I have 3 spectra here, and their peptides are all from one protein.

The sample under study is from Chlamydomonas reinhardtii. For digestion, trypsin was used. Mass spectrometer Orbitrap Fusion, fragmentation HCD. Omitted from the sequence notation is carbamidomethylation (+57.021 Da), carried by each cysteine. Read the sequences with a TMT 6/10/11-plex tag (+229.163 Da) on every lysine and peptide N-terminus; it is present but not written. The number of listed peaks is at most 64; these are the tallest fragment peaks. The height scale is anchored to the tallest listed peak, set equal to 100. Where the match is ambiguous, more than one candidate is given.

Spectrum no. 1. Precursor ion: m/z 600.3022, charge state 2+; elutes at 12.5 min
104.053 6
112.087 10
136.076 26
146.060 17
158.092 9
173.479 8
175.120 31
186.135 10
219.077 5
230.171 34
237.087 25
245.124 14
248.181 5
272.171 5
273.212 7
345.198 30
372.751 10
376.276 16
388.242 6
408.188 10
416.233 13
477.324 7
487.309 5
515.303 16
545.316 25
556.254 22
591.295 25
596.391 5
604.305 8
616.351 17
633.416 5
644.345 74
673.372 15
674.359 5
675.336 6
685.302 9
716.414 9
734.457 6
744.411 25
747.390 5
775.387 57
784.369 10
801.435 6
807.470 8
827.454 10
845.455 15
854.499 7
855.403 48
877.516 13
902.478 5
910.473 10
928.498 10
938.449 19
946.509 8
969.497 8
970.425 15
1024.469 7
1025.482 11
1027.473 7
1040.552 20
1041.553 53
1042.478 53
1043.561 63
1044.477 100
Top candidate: DAVEMYSR
How sure: secure, 99%
What each peak is: 175.120: y1, 556.254: y4, 685.302: y5, 784.369: y6, 855.403: y7, 345.198: b1, 416.233: b2, 515.303: b3, 644.345: b4, 775.387: b5, 938.449: b6, 1025.482: b7, 158.092: y1-NH3, 245.124: y2-NH3, 408.188: y3-NH3, 388.242: a2, 487.309: a3, 616.351: a4, 747.390: a5, 591.295: prec-H2O²⁺, 104.053: M immonium, 112.087: R-NH3 immonium, 136.076: Y immonium, 230.171: cleaved tag

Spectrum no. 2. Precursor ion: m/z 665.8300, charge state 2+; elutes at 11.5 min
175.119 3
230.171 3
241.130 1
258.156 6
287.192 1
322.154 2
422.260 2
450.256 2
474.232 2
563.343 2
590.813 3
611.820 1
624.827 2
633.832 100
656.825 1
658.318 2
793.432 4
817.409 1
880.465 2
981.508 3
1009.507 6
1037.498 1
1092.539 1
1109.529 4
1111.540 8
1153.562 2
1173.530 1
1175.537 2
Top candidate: GYLTESEM[Oxidation]R
How sure: secure, 99%
What each peak is: 175.119: y1, 322.154: y2, 287.192: b1, 450.256: b2, 563.343: b3, 793.432: b5, 880.465: b6, 1009.507: b7, 258.156: y2-CH4SO, 474.232: y4-CH4SO, 817.409: y7-CH4SO, 1092.539: b8-CH4SO, 422.260: a2, 981.508: a7, 633.832: prec-CH4SO²⁺, 656.825: prec-H2O²⁺, 230.171: cleaved tag

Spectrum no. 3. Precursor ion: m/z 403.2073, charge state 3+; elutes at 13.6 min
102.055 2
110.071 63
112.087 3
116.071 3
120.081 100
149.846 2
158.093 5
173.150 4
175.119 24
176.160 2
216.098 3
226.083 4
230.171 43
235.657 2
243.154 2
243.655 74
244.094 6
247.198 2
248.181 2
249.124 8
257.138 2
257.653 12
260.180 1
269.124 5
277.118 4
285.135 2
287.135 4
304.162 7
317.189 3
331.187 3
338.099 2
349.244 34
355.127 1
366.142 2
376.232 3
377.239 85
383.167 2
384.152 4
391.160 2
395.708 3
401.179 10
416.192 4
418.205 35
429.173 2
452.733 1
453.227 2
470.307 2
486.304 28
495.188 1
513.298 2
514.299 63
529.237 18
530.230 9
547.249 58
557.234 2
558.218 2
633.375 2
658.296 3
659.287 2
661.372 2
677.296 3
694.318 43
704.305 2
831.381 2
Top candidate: FHFENER
How sure: secure, 99%
What each peak is: 175.119: y1, 304.162: y2, 418.205: y3, 547.249: y4, 694.318: y5, 831.381: y6, 416.192: y6²⁺, 377.239: b1, 514.299: b2, 257.653: b2²⁺, 661.372: b3, 331.187: b3²⁺, 395.708: b4²⁺, 452.733: b5²⁺, 158.093: y1-NH3, 287.135: y2-NH3, 401.179: y3-NH3, 529.237: y4-H2O, 677.296: y5-NH3, 349.244: a1, 486.304: a2, 633.375: a3, 216.098: int EN-CO, 226.083: int EN-H2O, 244.094: int EN, 249.124: int FE-CO, 257.138: int HF-CO, 277.118: int FE, 285.135: int HF, 391.160: int FEN, 102.055: E immonium, 110.071: H immonium, 112.087: R-NH3 immonium, 120.081: F immonium, 230.171: cleaved tag

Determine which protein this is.
Intraflagellar transport protein 172 (IFT172, Q5DM57).